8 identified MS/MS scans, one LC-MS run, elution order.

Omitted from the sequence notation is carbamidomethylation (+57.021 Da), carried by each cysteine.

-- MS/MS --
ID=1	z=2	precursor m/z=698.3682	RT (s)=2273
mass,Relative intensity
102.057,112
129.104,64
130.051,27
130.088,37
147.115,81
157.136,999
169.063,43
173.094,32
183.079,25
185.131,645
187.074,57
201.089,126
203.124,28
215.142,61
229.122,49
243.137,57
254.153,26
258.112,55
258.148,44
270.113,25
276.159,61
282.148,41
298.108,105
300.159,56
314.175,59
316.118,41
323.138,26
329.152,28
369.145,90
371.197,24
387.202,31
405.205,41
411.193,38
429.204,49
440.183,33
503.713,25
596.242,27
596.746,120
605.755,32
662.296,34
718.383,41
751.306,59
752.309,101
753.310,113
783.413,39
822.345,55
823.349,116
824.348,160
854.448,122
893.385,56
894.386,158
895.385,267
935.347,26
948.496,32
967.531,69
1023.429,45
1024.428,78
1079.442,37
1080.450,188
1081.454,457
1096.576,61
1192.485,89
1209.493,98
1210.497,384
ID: EAVEIAEEHAGLK - fairly confident
Mods: none; Precursor error: +12.7 ppm; Stretches of unproven order: E1-A2, E7-L12
Annotated peaks: a1 102.057, y1-H2O 129.104, y1-NH3 130.088, y1 147.115, a2 173.094, b2-H2O 183.079, b2 201.089, b3-H2O 282.148, b3 300.159, b4-H2O 411.193, b4 429.204, y7 783.413, y8 854.448, y9 967.531, y10 1096.576

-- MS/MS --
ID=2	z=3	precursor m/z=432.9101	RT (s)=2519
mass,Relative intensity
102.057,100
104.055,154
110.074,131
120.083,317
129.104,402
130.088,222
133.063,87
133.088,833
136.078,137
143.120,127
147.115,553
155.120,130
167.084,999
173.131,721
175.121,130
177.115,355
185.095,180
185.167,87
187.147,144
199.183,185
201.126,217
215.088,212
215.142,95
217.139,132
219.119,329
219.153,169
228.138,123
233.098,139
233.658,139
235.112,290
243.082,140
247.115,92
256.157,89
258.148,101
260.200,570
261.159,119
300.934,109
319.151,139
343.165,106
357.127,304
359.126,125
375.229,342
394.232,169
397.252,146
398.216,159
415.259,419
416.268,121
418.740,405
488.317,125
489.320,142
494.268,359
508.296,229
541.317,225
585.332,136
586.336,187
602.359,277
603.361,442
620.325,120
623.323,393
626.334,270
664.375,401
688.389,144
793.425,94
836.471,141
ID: M[Oxidation]VLTPLDIHNK - confident
Mods: oxidation on M1; Precursor error: +13.6 ppm; Stretches of unproven order: M1-V2, L3-T4, P5-L6
Annotated peaks: imm(M) 104.055, imm(H) 110.074, y1-H2O 129.104, y1-NH3 130.088, y1 147.115, a2 219.119, b2 247.115, y4^2 256.157, y2 261.159, b4-CH4SO 397.252, y3 398.216, y7^2 418.740, y5 626.334, y7 836.471

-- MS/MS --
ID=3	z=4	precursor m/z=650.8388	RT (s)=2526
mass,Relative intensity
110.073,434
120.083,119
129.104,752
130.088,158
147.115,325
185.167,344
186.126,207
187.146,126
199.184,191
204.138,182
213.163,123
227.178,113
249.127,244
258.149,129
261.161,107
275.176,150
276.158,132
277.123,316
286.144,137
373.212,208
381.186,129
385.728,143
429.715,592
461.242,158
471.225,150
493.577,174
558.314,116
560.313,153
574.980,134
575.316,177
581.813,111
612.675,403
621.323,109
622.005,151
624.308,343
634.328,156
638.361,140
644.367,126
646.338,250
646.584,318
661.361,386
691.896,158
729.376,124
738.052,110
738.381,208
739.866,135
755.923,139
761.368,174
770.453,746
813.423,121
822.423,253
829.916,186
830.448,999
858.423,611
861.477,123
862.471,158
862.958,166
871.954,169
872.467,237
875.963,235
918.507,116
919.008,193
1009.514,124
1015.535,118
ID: EFIGHGIGPTIHESPAVPHYGEAGK - confident
Mods: none; Precursor error: +17.0 ppm; Stretches of unproven order: E1-F2, I3-T10, H12-S14, P15-A16, G21-E22
Annotated peaks: imm(H) 110.073, imm(F) 120.083, y1-H2O 129.104, y1-NH3 130.088, y1 147.115, y2-H2O 186.126, y2 204.138, a2 249.127, y3-NH3 258.149, internal-FI 261.161, y3 275.176, b2 277.123, y7^2 381.186, y8^2 429.715, y5 461.242, y14^3 493.577, y6 624.308, precursor-H2O^4 646.338, precursor-NH3^4 646.584, b14-H2O^2 729.376, b14^2 738.381, y14^2 739.866, y7 761.368, b16-H2O^2 813.423, b16^2 822.423, y8 858.423, b17-H2O^2 862.958, b17^2 871.954, b10 1009.514

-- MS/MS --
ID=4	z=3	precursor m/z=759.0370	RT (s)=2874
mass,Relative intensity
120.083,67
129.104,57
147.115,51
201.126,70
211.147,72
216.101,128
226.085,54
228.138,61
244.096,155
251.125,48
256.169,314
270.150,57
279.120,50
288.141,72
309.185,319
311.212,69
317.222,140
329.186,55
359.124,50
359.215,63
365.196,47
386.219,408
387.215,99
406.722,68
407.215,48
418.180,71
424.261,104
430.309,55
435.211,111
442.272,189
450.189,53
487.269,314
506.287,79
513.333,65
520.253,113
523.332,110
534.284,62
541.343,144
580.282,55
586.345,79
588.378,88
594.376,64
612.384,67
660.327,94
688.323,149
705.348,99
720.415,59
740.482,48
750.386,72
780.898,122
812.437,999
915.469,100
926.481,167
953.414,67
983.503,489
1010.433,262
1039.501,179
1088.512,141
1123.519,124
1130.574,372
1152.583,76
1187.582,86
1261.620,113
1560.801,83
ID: NIHIIEGM[Oxidation]DILGGSNDGSGTMK - fairly confident
Mods: oxidation on M8; Precursor error: +11.9 ppm; Stretches of unproven order: N1-I2, I4-E6, G7-D9, G13-D16, G17-M21
Annotated peaks: y1-H2O 129.104, y1 147.115, b2 228.138, b3 365.196, b9^2 520.253, y6 580.282, b6 720.415, y10 953.414, y11 1010.433, b9 1039.501, y12 1123.519, b10 1152.583
Likely also present: VGVMFGNPEVTPGGR (2+, m/z 758.89): b3 256.169, y4 386.219, y5 487.269, b5 534.284, b7 705.348, y8 812.437, y9 926.481, y10 983.503, y11 1130.574, y12 1261.620

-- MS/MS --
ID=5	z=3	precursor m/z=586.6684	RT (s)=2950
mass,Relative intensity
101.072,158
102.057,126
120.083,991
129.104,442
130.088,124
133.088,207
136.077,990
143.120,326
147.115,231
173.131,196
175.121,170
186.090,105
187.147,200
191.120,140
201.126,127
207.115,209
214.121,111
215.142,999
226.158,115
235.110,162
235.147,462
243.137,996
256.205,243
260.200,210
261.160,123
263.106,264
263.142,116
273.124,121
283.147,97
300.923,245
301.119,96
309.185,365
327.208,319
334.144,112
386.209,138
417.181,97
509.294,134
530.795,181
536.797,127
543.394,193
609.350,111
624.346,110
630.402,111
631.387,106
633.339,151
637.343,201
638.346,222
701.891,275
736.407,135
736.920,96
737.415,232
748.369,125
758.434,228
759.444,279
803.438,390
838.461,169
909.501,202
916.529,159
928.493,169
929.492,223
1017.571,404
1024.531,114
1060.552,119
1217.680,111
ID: LEIGQSITIGDLKENK - confident
Mods: none; Precursor error: +14.9 ppm; Stretches of unproven order: L1-E2, G4-Q5, S6-I7, G10-D11, L12-E14
Annotated peaks: imm(Q) 101.072, imm(E) 102.057, y1-H2O 129.104, y1-NH3 130.088, y1 147.115, a2 215.142, b2 243.137, y2 261.160, internal-GQS 273.124, internal-IGQS 386.209, y9^2 509.294, y11^2 609.350, y5 631.387, y13^2 701.891, y14^2 758.434, y7 803.438, y8 916.529, y9 1017.571, y11 1217.680

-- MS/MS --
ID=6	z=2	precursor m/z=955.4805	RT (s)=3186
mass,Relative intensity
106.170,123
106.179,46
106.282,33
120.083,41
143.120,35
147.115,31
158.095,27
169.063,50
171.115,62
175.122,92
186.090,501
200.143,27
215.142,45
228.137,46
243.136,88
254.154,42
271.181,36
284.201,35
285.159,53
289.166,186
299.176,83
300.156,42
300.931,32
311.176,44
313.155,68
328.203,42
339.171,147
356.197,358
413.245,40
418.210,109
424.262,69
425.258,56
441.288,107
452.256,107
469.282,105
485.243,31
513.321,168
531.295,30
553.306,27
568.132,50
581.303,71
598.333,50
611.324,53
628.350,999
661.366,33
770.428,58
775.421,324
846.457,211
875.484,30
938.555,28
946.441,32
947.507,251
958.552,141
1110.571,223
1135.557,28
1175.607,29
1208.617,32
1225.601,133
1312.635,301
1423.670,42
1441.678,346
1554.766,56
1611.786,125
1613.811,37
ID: ANIGIESDYTAFPIENR - confident
Mods: none; Precursor error: +12.9 ppm; Stretches of unproven order: A1-N2
Annotated peaks: imm(F) 120.083, internal-IG-CO 143.120, a2 158.095, b2-NH3 169.063, internal-IG 171.115, y1 175.122, b2 186.090, internal-NI-CO 200.143, internal-IE-CO 215.142, internal-NI 228.137, internal-IE 243.136, a3 271.181, internal-IGI 284.201, internal-NIG 285.159, y2 289.166, b3 299.176, a4 328.203, b4-NH3 339.171, b4 356.197, internal-IGIE 413.245, y3 418.210, a5 441.288, b5-NH3 452.256, b5 469.282, y4 531.295, b6-NH3 581.303, b6 598.333, y5-NH3 611.324, y5 628.350, y6 775.421, y7 846.457, y8 947.507, y9 1110.571, y10 1225.601, y11 1312.635, y12-H2O 1423.670, y12 1441.678, y13 1554.766, y14 1611.786

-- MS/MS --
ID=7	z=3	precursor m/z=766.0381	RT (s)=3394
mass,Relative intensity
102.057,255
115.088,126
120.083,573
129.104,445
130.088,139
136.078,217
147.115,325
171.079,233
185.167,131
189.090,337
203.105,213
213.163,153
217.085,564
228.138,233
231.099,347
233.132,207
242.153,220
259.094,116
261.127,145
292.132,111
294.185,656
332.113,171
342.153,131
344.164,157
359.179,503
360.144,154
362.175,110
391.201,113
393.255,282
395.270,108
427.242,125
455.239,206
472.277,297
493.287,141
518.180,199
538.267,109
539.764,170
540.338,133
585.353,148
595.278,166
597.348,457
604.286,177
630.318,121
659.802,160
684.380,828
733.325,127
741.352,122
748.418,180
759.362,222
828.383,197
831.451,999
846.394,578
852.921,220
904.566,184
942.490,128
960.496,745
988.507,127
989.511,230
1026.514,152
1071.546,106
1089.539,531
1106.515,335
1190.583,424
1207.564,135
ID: TDDGEKISPYTEEFSGFVFK - confident
Mods: none; Precursor error: +14.9 ppm; Stretches of unproven order: T1-D2, G4-E5, K6-I7, P9-Y10, G16-F17
Annotated peaks: imm(E) 102.057, imm(F) 120.083, y1-H2O 129.104, y1-NH3 130.088, imm(Y) 136.078, y1 147.115, a2 189.090, internal-TE-CO 203.105, b2 217.085, internal-TE 231.099, internal-PY-CO 233.132, internal-EE 259.094, internal-PY 261.127, internal-FSG 292.132, y2 294.185, b3 332.113, internal-PYT-H2O 344.164, internal-TEE 360.144, internal-PYT 362.175, internal-SGFV 391.201, y3 393.255, b5 518.180, b11-H2O^2 595.278, y5 597.348, b11^2 604.286, b12-H2O^2 659.802, y6 684.380, b13^2 733.325, b7-H2O 741.352, b7 759.362, b8-H2O 828.383, y7 831.451, b8 846.394, y8-H2O 942.490, y8 960.496, y9 1089.539, b10 1106.515, y10 1190.583, b11 1207.564

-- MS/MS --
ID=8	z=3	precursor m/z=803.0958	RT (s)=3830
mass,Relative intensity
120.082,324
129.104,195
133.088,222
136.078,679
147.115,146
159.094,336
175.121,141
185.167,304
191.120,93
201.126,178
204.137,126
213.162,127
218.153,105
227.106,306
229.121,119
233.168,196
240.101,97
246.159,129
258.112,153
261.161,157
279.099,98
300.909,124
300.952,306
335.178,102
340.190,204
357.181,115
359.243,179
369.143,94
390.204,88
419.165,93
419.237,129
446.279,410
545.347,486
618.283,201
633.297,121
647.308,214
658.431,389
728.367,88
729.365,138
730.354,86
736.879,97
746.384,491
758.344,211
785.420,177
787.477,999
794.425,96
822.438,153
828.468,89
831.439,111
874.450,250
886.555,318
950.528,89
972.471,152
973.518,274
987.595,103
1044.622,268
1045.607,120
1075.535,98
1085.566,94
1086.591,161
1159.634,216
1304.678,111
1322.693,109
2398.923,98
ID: LFEQEVPEIYDGTVEIVSIAR - confident
Mods: none; Precursor error: +14.0 ppm; Stretches of unproven order: L1-F2, Q4-E5, P7-E8
Annotated peaks: imm(F) 120.082, imm(Y) 136.078, y1 175.121, internal-IV-CO 185.167, internal-TV 201.126, internal-IV 213.162, internal-PE 227.106, internal-EV 229.121, a2 233.168, internal-EQ-H2O 240.101, y2 246.159, internal-EQ 258.112, b2 261.161, internal-YD 279.099, internal-PEI 340.190, internal-QEV 357.181, y3 359.243, b3 390.204, y4 446.279, y5 545.347, internal-PEIYD 618.283, b5 647.308, y6 658.431, b6-H2O 728.367, b6-NH3 729.365, b6 746.384, y7 787.477, y15-H2O^2 822.438, y15^2 831.439, y8 886.555, b8 972.471, y9 987.595, y10 1044.622, b9 1085.566, y11 1159.634, y12-H2O 1304.678, y12 1322.693

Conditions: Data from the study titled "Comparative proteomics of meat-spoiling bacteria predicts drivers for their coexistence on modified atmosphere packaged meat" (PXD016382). Sample details: material: bacterial cells; medium: meat simulation medium; time: exponential growth phase. Digestion was done with trypsin. Mass spectrometer: Q Exactive HF-X. Fragmentation method: HCD.